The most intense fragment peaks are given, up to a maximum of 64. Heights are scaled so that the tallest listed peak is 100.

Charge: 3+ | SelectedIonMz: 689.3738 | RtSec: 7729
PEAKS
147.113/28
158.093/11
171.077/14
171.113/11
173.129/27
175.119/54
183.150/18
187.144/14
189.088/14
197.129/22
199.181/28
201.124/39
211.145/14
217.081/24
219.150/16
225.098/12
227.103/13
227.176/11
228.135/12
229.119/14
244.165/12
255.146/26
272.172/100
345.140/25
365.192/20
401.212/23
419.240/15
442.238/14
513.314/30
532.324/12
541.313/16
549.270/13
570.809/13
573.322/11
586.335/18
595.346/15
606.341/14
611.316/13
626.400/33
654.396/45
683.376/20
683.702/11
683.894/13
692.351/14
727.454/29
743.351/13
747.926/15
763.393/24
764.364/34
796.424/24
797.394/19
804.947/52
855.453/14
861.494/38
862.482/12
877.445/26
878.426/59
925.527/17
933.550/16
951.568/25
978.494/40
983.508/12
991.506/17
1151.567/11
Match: TDQLNQLIERNDLPGALR, 0.99
Bonds covered: 9 of 17
Protein match: Leucine-rich PPR motif-containing protein, mitochondrial (mma-1, Q17974)
Protein positions: 871-888
Stretches of unproven order: T1-D2, E9-D12, P14-L17
What each peak is: 158.093 y1-17; 175.119 y1; 189.088 a2; 217.081 b2; 345.140 b3; 513.314 y5; 570.809 y10^2; 626.400 y6; 683.376 parent-18^3; 683.702 parent-17^3; 683.894 y12^2; 747.926 y13^2; 796.424 y14-17^2; 804.947 y14^2; 861.494 y15^2; 925.527 y16^2

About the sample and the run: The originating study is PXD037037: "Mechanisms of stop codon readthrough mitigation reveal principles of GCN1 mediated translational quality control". Species listed for the study: Caenorhabditis elegans and Homo sapiens. Digestion was done with trypsin. Mass spectrometer: Q Exactive HF. Fragmentation method: HCD.